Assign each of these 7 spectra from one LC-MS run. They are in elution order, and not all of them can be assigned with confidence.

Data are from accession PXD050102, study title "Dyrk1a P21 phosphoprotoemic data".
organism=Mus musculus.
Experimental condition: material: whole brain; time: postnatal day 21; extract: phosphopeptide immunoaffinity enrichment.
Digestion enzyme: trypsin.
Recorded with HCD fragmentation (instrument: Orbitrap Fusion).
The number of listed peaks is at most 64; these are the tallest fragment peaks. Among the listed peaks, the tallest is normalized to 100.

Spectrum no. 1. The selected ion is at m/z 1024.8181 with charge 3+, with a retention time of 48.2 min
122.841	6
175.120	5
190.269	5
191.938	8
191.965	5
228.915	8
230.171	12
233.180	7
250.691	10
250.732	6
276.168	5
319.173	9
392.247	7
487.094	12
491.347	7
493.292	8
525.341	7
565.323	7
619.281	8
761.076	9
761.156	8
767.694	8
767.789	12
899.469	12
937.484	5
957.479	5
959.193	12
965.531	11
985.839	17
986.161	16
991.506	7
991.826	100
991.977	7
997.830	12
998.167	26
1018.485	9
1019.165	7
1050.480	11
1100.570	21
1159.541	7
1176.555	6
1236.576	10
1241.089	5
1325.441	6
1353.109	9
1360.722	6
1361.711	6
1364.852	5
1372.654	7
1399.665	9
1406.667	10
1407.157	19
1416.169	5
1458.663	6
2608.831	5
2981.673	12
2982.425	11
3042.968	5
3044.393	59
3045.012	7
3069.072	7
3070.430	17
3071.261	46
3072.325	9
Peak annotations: y1 (175.120), y3 (319.173), b1 (392.247), b2 (493.292), y6 (619.281), y15^2 (899.469), precursor-H3PO4^3 (991.826), y17-NH3^2 (991.977), precursor-H2O^3 (1018.485), y11 (1050.480), y13 (1236.576), y22-H3PO4^2 (1241.089)
Candidate: [+304.2071]-STPES[+79.9663]GESDK[+304.2071]ESVGSSSLGNEGSR selected as M+1
Confidence: medium, 65%
Could also be: [+304.2071]-STPESGES[+79.9663]DK[+304.2071]ESVGSSSLGNEGSR selected as M+1 (very low, 20%); [+304.2071]-ST[+79.9663]PESGESDK[+304.2071]ESVGSSSLGNEGSR selected as M+1 (very low, 5%)
Too few site-determining ions to place the modification firmly.
Protein match: OTU domain-containing protein 7B (Otud7b, B2RUR8); Organism: Mus musculus

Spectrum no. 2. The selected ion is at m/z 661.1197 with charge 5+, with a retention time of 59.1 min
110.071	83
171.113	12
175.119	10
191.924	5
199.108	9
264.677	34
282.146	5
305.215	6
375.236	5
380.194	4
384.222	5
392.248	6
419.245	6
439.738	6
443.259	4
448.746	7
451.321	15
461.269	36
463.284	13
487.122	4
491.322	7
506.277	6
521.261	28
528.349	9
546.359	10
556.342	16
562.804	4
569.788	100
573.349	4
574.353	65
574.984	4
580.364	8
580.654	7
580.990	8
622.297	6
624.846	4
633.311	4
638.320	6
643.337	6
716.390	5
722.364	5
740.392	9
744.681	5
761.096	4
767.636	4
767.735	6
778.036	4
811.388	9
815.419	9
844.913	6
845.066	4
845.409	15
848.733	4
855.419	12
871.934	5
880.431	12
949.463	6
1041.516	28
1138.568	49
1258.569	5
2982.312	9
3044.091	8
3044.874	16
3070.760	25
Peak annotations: imm(H) (110.071), internal-PT-CO (171.113), y1 (175.119), internal-PT (199.108), cleaved tag (305.215), y3 (375.236), y10^3 (380.194), b1 (392.248), b2-H3PO4 (461.269), y4 (506.277), y9^2 (521.261), y10^2 (569.788), b3-H3PO4 (574.353), y11^2 (638.320), y5 (643.337), y13^2 (722.364), y21^3 (744.681), y23^3 (811.388), y7 (815.419), y16^2 (844.913), y24^3 (845.066), y17^2 (880.431), y9 (1041.516), y10 (1138.568)
Candidate: [+304.2071]-SS[+79.9663]LPTTVN[+0.9840]GYHASGTPAHPPETAHMSLR
Confidence: medium, 70%
Could also be: [+304.2071]-SS[+79.9663]LPTTVNGYHASGTPAHPPETAHMSLR selected as M+1 (very low, 20%)
Either deamidation, or the instrument picked a heavier isotope.
Protein match: Growth arrest-specific protein 7 (Gas7, Q60780); Organism: Mus musculus

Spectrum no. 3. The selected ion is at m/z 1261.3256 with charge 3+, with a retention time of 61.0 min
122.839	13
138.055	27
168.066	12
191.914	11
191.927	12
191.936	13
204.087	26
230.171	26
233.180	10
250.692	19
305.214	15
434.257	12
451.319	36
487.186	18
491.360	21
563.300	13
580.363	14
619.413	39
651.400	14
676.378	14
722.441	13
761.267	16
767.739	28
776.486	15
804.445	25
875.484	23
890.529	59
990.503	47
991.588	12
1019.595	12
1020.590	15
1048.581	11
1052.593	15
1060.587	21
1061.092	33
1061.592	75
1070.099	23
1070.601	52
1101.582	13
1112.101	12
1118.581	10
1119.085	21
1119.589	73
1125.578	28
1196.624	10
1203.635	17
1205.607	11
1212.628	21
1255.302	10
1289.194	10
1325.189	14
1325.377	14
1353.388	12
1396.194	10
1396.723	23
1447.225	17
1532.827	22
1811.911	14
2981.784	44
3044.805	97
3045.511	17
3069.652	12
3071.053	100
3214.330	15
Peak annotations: cleaved tag (305.214), b1 (434.257), y1 (451.319), b2 (563.300), y2 (580.363), y3 (651.400), b3 (676.378), y4 (722.441), b4 (804.445), b5 (875.484), y6 (890.529), b6 (990.503), y7 (991.588), y17^2 (1112.101), b16^2 (1125.578), y19-NH3^2 (1196.624), y10-NH3 (1203.635), b9 (1205.607), precursor-H2O^3 (1255.302), y21^2 (1289.194), b23^2 (1396.194), y24^2 (1396.723), y14 (1532.827)
Candidate: [+304.2071]-EELQAN[+0.9840]GSAPAADK[+304.2071]EEPASGSAATPAAAEK[+304.2071]
Confidence: high, 99%
Could also be: nothing close
Formula: C142[13C]21H264N36[15N]6O59; Matched intensity: 30%; Protein match: Myristoylated alanine-rich C-kinase substrate (Marcks, P26645); Organism: Mus musculus; Residues the ladder does not order: G7-A9, P10-D13, K14-E16, P17-A23, P25-A26

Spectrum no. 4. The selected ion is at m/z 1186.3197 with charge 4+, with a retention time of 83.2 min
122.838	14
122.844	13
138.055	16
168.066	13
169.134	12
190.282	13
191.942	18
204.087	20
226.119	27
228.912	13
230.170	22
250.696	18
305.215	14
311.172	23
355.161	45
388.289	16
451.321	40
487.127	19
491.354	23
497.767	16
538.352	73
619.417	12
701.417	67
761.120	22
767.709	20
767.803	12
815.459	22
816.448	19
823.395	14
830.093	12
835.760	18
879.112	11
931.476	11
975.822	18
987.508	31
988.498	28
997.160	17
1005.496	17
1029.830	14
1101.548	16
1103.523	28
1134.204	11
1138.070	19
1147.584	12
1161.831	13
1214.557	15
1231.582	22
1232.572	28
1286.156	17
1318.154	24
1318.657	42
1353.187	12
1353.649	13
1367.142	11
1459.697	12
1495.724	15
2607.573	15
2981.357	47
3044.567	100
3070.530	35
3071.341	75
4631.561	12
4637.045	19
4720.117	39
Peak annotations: cleaved tag (305.215), internal-PVN (311.172), internal-PQE (355.161), y1 (451.321), y2 (538.352), y3 (701.417), y4 (816.448), y5 (931.476), y6 (988.498), y15^2 (1005.496), b21^3 (1029.830), y7 (1103.523), precursor-H3PO4^4 (1161.831), y8-H2O (1214.557), y8 (1232.572), b18^2 (1367.142), y10 (1459.697)
Candidate: [+304.2071]-RY[+79.9663]VSSDGTEK[+304.2071]EEVTM[+15.9949]QGMPQEPVNIEDGDN[+0.9840]YSK[+304.2071]
Confidence: low, 45%
Could also be: [+304.2071]-RYVSS[+79.9663]DGTEK[+304.2071]EEVTM[+15.9949]QGMPQEPVNIEDGDNYSK[+304.2071] selected as M+1 (very low, 25%); [+304.2071]-RYVS[+79.9663]SDGTEK[+304.2071]EEVTM[+15.9949]QGMPQEPVNIEDGDNYSK[+304.2071] selected as M+1 (very low, 15%)
Protein match: Ankyrin-2 (Ank2, Q8C8R3); Organism: Mus musculus

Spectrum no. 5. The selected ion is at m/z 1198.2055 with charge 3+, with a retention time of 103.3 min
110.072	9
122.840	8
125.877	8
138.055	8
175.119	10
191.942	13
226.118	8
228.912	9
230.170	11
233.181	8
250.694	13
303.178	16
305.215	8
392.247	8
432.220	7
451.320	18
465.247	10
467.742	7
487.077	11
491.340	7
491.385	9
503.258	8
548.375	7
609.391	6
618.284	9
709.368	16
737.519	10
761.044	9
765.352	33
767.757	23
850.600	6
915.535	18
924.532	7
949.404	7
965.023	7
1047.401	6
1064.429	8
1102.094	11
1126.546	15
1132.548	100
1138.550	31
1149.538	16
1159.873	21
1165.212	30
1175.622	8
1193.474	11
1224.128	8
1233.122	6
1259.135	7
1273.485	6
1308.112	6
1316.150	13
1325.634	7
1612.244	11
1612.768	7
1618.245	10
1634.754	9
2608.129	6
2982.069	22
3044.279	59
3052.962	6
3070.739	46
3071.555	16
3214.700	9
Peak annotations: y1 (175.119), y2 (303.178), cleaved tag (305.215), y3 (432.220), y5 (618.284), b1 (737.519), y6 (765.352), b2 (850.600), b10-H3PO4^2 (915.535), y8-H3PO4 (949.404), y9-H3PO4 (1064.429), b13-H3PO4^2 (1102.094), precursor-H3PO4^3 (1165.212), y10-H3PO4 (1193.474), b15-H3PO4^2 (1224.128)
Candidate: [+304.2071]-K[+304.2071]LPELNWRS[+79.9663]DEEDEDS[+79.9663]DFGEEQR selected as M+1
Confidence: high, 99%
Could also be: nothing close
Formula: C134[13C]14H227N35[15N]4O60P2; Matched intensity: 22%; Protein match: Glycerol-3-phosphate acyltransferase 1, mitochondrial (Gpam, Q61586); Organism: Mus musculus; Residues the ladder does not order: P3-D17, G19-E20

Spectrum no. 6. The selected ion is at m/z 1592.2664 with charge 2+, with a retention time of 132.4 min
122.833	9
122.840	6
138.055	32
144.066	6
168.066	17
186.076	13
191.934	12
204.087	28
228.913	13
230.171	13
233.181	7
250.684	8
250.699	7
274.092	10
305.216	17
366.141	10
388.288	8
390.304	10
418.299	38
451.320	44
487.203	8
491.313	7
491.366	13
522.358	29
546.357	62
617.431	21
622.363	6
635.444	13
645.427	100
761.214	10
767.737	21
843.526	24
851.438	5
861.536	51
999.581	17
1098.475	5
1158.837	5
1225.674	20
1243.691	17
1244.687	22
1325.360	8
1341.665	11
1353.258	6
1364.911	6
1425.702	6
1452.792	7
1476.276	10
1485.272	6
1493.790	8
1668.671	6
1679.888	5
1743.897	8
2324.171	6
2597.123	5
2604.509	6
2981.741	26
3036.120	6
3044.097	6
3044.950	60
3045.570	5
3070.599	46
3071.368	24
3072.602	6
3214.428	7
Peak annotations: cleaved tag (305.216), a1 (390.304), b1 (418.299), y1 (451.320), y2 (522.358), b2 (546.357), a3 (617.431), y3 (635.444), b3 (645.427), b5 (843.526), y5 (861.536), y9-H3PO4 (1243.691), y9-H3PO4 13C (1244.687), y9 (1341.665)
Candidate: [+304.2071]-LQVPTPEEM[+15.9949]SNLT[+79.9663]PESS[+79.9663]PELAK[+304.2071] selected as M+2
Confidence: low, 45%
Could also be: [+304.2071]-LQVPTPEEM[+15.9949]S[+79.9663]NLTPESS[+79.9663]PELAK[+304.2071] selected as M+2 (very low, 20%); [+304.2071]-LQVPT[+79.9663]PEEM[+15.9949]SNLTPESS[+79.9663]PELAK[+304.2071] selected as M+2 (very low, 10%); [+304.2071]-LQVPTPEEM[+15.9949]SNLT[+79.9663]PES[+79.9663]SPELAK[+304.2071] selected as M+2 (very low, 5%); something unlisted (very low, 20%)
Too few site-determining ions to place the modification firmly.
Protein match: Serine/threonine-protein kinase BRSK2 (Brsk2, Q69Z98); Organism: Mus musculus

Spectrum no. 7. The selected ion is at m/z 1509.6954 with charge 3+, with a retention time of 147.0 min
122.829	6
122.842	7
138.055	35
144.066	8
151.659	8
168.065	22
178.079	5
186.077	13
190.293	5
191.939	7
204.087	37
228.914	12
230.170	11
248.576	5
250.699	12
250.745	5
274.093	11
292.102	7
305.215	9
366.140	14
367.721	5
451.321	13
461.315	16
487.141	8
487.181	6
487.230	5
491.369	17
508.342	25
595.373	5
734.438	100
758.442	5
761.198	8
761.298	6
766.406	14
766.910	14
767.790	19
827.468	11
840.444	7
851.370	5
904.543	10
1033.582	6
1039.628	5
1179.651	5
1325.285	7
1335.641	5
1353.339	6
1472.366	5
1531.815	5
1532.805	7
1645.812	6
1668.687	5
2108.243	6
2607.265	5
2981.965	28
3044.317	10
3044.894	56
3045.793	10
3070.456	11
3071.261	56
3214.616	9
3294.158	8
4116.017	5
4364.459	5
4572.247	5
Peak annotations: cleaved tag (305.215), y4^2 (367.721), y1 (451.321), b1 (461.315), y2 (508.342), y4 (734.438), b5 (827.468), y6 (904.543), y7 (1033.582), b7 (1039.628)
Candidate: [+304.2071]-RPPGDVLETFNFLENADDS[+79.9663]DEEENDM[+15.9949]IEGIPEGK[+304.2071] selected as M+1
Confidence: low, 50%
Could also be: [+304.2071]-RPPGDVLET[+79.9663]FNFLENADDSDEEENDM[+15.9949]IEGIPEGK[+304.2071] selected as M+1 (very low, 5%); something unlisted (low, 45%)
Too few site-determining ions to place the modification firmly.